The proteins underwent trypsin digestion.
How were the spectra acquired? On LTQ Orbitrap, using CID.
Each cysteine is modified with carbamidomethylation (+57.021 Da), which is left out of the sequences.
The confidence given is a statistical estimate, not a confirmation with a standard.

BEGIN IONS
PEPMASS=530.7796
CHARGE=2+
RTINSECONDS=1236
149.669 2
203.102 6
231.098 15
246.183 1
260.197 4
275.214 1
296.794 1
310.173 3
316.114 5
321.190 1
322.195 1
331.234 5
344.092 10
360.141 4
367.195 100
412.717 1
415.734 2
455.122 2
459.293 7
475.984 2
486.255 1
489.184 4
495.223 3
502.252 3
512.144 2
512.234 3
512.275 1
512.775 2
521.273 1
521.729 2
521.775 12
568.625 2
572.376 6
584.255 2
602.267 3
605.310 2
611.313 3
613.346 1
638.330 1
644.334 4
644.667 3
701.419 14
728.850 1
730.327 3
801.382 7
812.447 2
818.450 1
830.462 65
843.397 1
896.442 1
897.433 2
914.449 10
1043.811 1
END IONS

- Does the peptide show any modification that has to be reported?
  No, none to report.

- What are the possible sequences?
  TEEELQALK
Confidence in the match: 99%

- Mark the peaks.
  y7 at 830.462; b2 at 231.098; y6 at 701.419; prec-H2O++ at 521.775; b8 at 914.449; y4 at 459.293; a2 at 203.102; y5 at 572.376; y3 at 331.234; b3 at 360.141; b4 at 489.184; y2 at 260.197; b6 at 730.327; b5 at 602.267; b5-H2O at 584.255; y7++ at 415.734; y7-H2O at 812.447; b8-H2O at 896.442

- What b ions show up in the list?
  b2, b3, b4, b5, b6 and b8.

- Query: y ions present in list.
  y2, y3, y4, y5, y6 and y7.

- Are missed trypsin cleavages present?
  No missed sites.